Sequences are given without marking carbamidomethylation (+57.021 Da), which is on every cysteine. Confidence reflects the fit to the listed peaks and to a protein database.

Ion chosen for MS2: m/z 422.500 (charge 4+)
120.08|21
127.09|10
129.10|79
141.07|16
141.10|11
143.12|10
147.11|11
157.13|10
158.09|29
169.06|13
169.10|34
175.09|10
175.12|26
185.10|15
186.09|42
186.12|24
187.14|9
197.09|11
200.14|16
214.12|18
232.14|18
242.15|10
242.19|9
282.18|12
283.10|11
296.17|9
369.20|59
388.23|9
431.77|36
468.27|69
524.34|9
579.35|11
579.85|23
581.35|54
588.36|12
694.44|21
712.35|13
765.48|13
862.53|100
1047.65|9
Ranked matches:
* VNANLQGKPAIIVHGR: 99%
Explained intensity: 70%
Observed mass: 1685.971 Da
Residues whose order the peaks leave open: V1-N2, A3-L5, G7-K8
Marked peaks:
int PA-28: 141.10
y1-17: 158.09
int PA: 169.10
y1: 175.12
y3^2: 185.10
int NA: 186.09
a2: 186.12
b2-17: 197.09
b2: 214.12
y2: 232.14
int LQ: 242.15
int PAI: 282.18
y3: 369.20
y8^2: 431.77
y4: 468.27
y11-17^2: 579.85
y5: 581.35
y11^2: 588.36
y6: 694.44
y7: 765.48
y8: 862.53
y10: 1047.65

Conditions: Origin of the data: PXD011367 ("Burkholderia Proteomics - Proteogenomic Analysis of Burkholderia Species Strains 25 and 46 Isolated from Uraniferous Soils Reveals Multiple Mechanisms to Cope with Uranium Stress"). The sample comes from Burkholderia sp. H5.7(2011). The sample: strain: SRS-46; genome: SAMN08567954; material: cells; treatment: untreated (no uranium); dose: 0 µM uranium; time: 1 day; medium: 4 M medium with 0.04% yeast extract. Enzymatic digestion was performed using trypsin. These spectra were measured on Q Exactive.